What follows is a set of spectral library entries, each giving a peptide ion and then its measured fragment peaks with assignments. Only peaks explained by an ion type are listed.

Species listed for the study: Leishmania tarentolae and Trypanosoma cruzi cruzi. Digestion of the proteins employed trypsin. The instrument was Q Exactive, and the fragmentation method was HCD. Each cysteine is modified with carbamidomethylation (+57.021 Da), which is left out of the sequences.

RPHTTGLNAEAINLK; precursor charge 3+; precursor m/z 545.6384
(877.467,16) [b8],
(872.483,34) [y8],
(855.454,13) [y8-NH3],
(763.421,45) [b7],
(758.443,41) [y7],
(687.404,50) [y6],
(669.393,10) [y6-H2O],
(650.337,80) [b6],
(622.341,7) [a6],
(593.316,11) [b5],
(558.361,68) [y5],
(492.267,10) [b4],
(487.326,23) [y4],
(439.233,7) [b8 2+],
(391.220,21) [b3],
(386.164,7) [internal NAEA],
(374.241,56) [y3],
(373.210,14) [b3-H2O],
(357.218,14) [y3-NH3],
(325.673,7) [b6 2+],
(315.130,8) [internal NAE],
(299.171,32) [internal LNA],
(272.124,8) [internal AEA],
(260.197,21) [y2],
(254.161,100) [b2],
(239.114,9) [internal HT],
(235.119,10) [internal PH],
(228.134,21) [internal LN],
(201.087,17) [internal AE],
(200.140,10) [internal LN-CO],
(186.087,12) [internal NA],
(185.129,9) [internal AI],
(173.092,11) [internal AE-CO],
(171.113,7) [internal GL],
(159.077,7) [internal TG],
(158.093,20) [internal NA-CO],
(157.133,10) [internal AI-CO],
(147.113,33) [y1],
(143.118,13) [internal GL-CO],
(130.086,21) [y1-NH3],
(129.103,46) [y1-H2O]
Confidence: 0.99